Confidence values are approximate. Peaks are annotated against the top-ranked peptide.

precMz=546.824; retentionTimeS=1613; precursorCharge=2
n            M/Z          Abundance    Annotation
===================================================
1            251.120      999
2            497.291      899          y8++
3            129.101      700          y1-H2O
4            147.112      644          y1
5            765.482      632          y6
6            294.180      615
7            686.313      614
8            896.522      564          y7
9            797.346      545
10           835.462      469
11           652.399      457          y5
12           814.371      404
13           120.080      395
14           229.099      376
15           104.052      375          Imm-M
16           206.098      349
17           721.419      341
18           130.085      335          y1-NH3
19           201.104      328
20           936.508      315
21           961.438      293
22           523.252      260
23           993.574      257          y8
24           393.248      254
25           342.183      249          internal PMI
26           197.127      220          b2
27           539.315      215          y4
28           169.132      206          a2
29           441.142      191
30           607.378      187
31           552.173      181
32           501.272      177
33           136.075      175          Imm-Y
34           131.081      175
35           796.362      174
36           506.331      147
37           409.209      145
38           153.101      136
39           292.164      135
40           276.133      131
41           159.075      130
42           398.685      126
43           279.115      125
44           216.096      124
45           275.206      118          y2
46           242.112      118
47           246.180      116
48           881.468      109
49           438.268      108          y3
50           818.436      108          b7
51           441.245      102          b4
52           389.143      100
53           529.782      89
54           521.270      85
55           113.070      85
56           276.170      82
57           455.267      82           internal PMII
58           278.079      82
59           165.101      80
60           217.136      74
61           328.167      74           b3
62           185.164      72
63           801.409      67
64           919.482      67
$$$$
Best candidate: VPMIITYKK
Est. probability: 99%
Modified residues: none; Calculated mass: 1091.6413 Da; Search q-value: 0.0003
Apparently also in the isolation window: GTTNNTLVFK, 2+, precursor 547.79. Ions: b2 159.075, y2 294.180, y3 393.248, y4 506.331, y5 607.378, y6 721.419, b8 801.409, y7 835.462, y8 936.508

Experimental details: Biological source: Flavobacterium johnsoniae UW101. Sample conditions: strain: UW101; material: soluble fraction; extract: SDS-PAGE gel bands, trypsin digest. The sample was digested using trypsin. The mass spectrometer was Orbitrap Fusion Lumos.